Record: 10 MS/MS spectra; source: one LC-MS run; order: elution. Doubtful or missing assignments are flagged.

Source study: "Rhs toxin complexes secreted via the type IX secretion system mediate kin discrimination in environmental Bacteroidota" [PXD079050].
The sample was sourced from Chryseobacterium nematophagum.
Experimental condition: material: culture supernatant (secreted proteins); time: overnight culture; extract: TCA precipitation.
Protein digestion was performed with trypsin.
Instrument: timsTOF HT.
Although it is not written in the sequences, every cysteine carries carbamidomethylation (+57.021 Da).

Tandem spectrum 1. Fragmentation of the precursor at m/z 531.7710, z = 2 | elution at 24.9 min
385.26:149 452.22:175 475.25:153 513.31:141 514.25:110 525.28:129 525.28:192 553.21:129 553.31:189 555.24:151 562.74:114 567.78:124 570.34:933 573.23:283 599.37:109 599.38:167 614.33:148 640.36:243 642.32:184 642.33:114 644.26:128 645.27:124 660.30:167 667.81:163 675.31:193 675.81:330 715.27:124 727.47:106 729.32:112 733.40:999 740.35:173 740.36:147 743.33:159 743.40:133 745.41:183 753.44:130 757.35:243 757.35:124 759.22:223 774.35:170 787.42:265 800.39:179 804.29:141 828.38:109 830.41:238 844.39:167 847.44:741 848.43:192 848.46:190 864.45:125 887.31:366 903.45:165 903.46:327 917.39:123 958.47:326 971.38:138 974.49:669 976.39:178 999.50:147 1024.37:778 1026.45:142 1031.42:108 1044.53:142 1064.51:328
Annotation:
385.26: y3
513.31: y4
570.34: y5
733.40: y6
847.44: y7
553.31: y5-NH3
830.41: y7-NH3
774.35: b7-NH3
First choice: NTNYGQLPR (prob. 99%)
Modifications: none

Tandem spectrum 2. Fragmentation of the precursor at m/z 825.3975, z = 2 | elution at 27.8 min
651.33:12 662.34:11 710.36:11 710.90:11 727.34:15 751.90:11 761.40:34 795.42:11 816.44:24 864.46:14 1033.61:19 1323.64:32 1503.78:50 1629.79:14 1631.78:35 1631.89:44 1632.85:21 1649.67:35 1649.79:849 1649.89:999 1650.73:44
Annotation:
864.46: y7
1323.64: y11
662.34: y11²⁺
1649.79: precursor
First choice: YYSDEKADLFKDR (prob. 60%)

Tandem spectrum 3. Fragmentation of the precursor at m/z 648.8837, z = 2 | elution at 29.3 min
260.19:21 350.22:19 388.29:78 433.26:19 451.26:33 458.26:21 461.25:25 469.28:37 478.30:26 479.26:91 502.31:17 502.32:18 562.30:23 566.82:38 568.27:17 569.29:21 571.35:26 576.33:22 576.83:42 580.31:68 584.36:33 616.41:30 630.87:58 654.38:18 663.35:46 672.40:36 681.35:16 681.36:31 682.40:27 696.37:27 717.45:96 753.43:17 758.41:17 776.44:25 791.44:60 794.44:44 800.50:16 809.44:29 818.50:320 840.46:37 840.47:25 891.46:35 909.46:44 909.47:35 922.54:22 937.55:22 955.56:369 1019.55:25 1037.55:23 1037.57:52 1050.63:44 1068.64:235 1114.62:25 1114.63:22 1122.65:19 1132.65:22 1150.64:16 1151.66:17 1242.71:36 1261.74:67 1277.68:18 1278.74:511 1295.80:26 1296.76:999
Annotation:
260.19: y2
388.29: y3
616.41: y5
717.45: y6
818.50: y7
955.56: y8
1068.64: y9
584.36: y10²⁺
479.26: b4
580.31: b5
681.36: b6
794.44: b7
909.47: b8
1037.57: b9
1150.64: b10
350.22: y6-H2O²⁺
800.50: y7-H2O
937.55: y8-H2O
469.28: y8-H2O²⁺
1050.63: y9-H2O
461.25: b4-H2O
562.30: b5-H2O
663.35: b6-H2O
776.44: b7-H2O
891.46: b8-H2O
1019.55: b9-H2O
1132.65: b10-H2O
566.82: b10-H2O²⁺
1122.65: a10
1296.76: precursor
458.26: internal-TLDK
First choice: EVLHTTLDKLK (prob. 99%)
Modifications: none

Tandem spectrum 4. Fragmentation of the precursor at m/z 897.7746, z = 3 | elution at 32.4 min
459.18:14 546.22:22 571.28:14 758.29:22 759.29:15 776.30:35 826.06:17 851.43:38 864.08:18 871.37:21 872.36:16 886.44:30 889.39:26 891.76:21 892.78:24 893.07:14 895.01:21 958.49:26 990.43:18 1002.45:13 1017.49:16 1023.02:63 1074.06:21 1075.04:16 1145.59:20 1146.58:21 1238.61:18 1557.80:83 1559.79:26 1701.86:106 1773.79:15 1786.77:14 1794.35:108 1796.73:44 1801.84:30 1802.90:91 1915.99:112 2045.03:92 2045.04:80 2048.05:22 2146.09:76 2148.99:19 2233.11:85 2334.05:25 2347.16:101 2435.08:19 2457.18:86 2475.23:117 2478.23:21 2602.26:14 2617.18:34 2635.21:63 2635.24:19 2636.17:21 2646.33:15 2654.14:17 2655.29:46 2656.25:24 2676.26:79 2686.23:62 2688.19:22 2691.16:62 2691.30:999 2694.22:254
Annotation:
1146.58: y10
1557.80: y14
1701.86: y16
851.43: y16²⁺
1802.90: y17
1915.99: y18
958.49: y18²⁺
2045.03: y19
1023.02: y19²⁺
2146.09: y20
2233.11: y21
2347.16: y22
2475.23: y23
864.08: y24³⁺
459.18: b4
546.22: b5
776.30: b7
889.39: b8
990.43: b9
2457.18: y23-H2O
758.29: b7-H2O
759.29: b7-NH3
871.37: b8-H2O
872.36: b8-NH3
891.76: precursor-H2O³⁺
2691.30: precursor
First choice: TDQNSTELTGSPSNIKEFGIHNSSK (prob. 90%)
Modifications: none

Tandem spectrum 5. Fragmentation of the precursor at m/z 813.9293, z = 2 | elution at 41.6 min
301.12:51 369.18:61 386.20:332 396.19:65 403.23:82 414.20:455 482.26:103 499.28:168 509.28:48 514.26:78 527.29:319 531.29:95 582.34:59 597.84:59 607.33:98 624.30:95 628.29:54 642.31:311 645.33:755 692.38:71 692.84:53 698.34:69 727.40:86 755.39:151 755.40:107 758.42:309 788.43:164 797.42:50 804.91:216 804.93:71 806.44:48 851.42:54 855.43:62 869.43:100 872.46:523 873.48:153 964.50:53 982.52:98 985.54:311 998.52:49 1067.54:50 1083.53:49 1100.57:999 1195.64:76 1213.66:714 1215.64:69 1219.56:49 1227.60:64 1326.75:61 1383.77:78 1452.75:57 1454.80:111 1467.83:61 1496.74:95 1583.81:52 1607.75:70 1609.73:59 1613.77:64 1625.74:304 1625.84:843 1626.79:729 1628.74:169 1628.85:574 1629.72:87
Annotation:
403.23: y3
531.29: y4
645.33: y5
758.42: y6
872.46: y7
985.54: y8
1100.57: y9
1213.66: y10
607.33: y10²⁺
1326.75: y11
1383.77: y12
692.38: y12²⁺
1454.80: y13
301.12: b4
414.20: b5
527.29: b6
642.31: b7
755.39: b8
869.43: b9
982.52: b10
386.20: y3-NH3
514.26: y4-NH3
855.43: y7-NH3
1083.53: y9-NH3
1195.64: y10-H2O
396.19: b5-H2O
509.28: b6-H2O
624.30: b7-H2O
851.42: b9-H2O
964.50: b10-H2O
499.28: a6
727.40: a8
804.91: precursor-H2O²⁺
First choice: GDAGLIDLNINQQQK (prob. 99%)
Modifications: none

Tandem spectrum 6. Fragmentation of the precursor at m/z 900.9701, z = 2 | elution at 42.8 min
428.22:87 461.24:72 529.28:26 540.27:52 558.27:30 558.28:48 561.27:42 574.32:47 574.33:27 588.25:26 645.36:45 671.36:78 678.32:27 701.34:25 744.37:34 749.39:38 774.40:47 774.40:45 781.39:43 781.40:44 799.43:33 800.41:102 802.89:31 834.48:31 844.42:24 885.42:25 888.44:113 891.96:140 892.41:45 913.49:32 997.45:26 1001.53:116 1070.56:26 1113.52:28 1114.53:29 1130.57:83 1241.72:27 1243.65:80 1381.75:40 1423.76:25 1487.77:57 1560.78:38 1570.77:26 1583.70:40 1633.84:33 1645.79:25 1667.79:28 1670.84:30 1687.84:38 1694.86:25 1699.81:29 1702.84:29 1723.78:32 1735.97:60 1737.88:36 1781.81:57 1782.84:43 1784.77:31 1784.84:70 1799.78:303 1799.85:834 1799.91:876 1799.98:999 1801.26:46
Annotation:
461.24: y4
574.32: y5
645.36: y6
774.40: y7
888.44: y8
1001.53: y9
1130.57: y10
1243.65: y11
1687.84: y15
844.42: y15²⁺
558.28: b5
671.36: b6
800.41: b7
913.49: b8
1570.77: y14-H2O
540.27: b5-H2O
891.96: precursor-H2O²⁺
428.22: internal-LNEA
First choice: IVDTELELNEAIQEGK (prob. 99%)
Modifications: none

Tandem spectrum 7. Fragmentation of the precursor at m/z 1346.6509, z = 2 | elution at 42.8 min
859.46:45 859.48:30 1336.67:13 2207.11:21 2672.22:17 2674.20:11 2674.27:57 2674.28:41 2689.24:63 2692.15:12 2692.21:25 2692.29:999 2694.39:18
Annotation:
859.46: y8
2207.11: y21
2692.29: precursor
First choice: GDANQPNGYIATSTQDTVPSANPFVK (prob. 60%)

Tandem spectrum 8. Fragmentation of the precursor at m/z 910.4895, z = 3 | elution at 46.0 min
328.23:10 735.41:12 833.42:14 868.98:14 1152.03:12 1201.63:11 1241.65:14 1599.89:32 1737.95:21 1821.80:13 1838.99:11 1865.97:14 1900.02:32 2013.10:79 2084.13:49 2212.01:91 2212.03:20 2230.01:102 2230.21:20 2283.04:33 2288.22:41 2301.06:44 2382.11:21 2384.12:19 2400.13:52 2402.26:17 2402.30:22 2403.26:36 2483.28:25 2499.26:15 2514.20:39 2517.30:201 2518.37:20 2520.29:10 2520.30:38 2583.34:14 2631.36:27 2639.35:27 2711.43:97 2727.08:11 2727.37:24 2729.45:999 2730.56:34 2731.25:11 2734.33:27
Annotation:
735.41: y6
1599.89: y14
868.98: y15²⁺
1900.02: y16
2013.10: y17
2084.13: y18
2288.22: y20
2402.26: y21
1201.63: y21²⁺
2517.30: y22
2583.34: b23
328.23: y3-NH3
2499.26: y22-H2O
2729.45: precursor
2403.26: y21 13C
First choice: VIDNGFAIYHGPINQNLKFENVVK (prob. 90%)
Modifications: none

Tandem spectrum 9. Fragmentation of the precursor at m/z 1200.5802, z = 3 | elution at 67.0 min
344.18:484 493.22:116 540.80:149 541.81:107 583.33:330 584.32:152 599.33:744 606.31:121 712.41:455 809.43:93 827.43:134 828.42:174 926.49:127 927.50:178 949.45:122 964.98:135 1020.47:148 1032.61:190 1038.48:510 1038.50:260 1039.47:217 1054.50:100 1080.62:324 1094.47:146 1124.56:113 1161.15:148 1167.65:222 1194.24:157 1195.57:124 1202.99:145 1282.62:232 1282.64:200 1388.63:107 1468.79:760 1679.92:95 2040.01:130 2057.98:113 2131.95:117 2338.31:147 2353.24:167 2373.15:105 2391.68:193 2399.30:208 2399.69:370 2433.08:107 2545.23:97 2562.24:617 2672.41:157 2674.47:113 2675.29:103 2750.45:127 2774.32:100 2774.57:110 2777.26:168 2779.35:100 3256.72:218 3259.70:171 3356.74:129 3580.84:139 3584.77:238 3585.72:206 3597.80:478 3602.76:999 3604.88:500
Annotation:
599.33: y5
712.41: y6
1080.62: y10
540.80: y10²⁺
1167.65: y11
584.32: y11²⁺
1468.79: y14
964.98: y18²⁺
2057.98: y19
2562.24: y23
2675.29: y24
493.22: b4
606.31: b5
1038.48: b9
2131.95: b18
2433.08: b21
2040.01: y19-H2O
2545.23: y23-NH3
1020.47: b9-H2O
First choice: SEYILM[Oxidation]DGIPYMLEMNTNPGFSPASILPQQAR (prob. 90%)
Modifications: oxidation on M6

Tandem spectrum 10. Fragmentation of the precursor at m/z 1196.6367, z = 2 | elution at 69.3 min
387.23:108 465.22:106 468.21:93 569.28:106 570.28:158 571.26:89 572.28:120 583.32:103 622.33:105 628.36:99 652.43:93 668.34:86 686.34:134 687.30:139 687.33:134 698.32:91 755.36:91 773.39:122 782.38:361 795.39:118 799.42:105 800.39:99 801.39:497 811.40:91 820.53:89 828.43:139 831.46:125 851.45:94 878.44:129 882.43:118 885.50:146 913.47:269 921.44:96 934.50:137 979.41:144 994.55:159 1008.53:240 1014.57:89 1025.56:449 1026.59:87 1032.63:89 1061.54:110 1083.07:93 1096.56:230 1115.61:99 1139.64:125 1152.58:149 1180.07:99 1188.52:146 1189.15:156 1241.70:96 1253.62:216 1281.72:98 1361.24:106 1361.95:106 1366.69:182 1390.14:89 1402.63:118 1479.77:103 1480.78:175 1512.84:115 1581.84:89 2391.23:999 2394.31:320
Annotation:
569.28: y5
698.32: y6
811.40: y7
882.43: y8
1152.58: y11
1253.62: y12
1366.69: y13
1479.77: y14
1083.07: y20²⁺
572.28: b5
687.30: b6
800.39: b7
913.47: b8
1139.64: b10
1581.84: b15
465.22: y4-NH3
782.38: b7-H2O
First choice: NISWADLLILTGNVALESMGFK (prob. 99%)
Modifications: none